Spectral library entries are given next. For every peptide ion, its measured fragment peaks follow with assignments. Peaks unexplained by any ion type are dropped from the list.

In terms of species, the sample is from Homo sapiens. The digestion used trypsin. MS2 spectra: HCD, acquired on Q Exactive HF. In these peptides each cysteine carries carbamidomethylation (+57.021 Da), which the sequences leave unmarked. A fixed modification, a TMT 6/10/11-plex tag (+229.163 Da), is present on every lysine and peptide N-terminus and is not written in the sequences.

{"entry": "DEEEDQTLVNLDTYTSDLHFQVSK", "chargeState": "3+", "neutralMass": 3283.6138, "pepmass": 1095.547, "m_z": [110.072, 120.081, 136.076, 200.139, 228.134, 230.170, 244.093, 251.150, 257.140, 285.135, 345.197, 376.276, 463.307, 474.240, 562.377, 603.283, 673.409, 690.434, 732.324, 837.503, 847.352, 974.565, 975.411, 1058.447, 1076.457, 1189.540], "height": [48, 51, 25, 19, 16, 100, 19, 11, 11, 12, 21, 63, 41, 15, 39, 26, 12, 40, 30, 39, 59, 15, 39, 34, 30, 20], "ann": ["immonium H", "immonium F", "immonium Y", "int NL-CO", "int NL", "whole tag", "int DQ", "int LH", "int HF-CO", "int HF", "b1", "y1", "y2", "b2", "y3", "b3", "y4-NH3", "y4", "b4", "y5", "b5", "y6", "b6", "b7-H2O", "b7", "b8"]}
How sure: 0.99

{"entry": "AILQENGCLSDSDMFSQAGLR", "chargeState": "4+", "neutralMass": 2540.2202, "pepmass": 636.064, "m_z": [120.081, 133.043, 158.092, 172.072, 175.071, 175.119, 185.056, 201.123, 203.066, 216.098, 218.059, 230.170, 273.212, 301.207, 328.198, 345.224, 386.296, 399.235, 405.125, 414.291, 416.261, 499.380, 527.294, 527.376, 544.320, 627.441, 631.352, 655.434, 778.420, 784.477, 898.520, 909.461, 955.540, 1087.578, 1111.520, 1115.572], "height": [100, 15, 13, 10, 8, 35, 7, 7, 15, 13, 7, 34, 9, 42, 8, 21, 15, 8, 6, 89, 32, 7, 10, 81, 19, 7, 75, 54, 39, 24, 8, 12, 14, 6, 7, 8], "ann": ["immonium F", "immonium C(cam)", "y1-NH3", "int NG", "int SD-CO", "y1", "int SD-H2O", "int LS", "int SD", "int SQ", "int GC", "whole tag", "a1", "b1", "y3-NH3", "y3", "a2", "y4-NH3", "int SDSD", "b2", "y4", "a3", "y5-NH3", "b3", "y5", "a4", "y6", "b4", "y7", "b5", "b6", "y8", "b7", "a8", "y10", "b8"]}
How sure: 0.99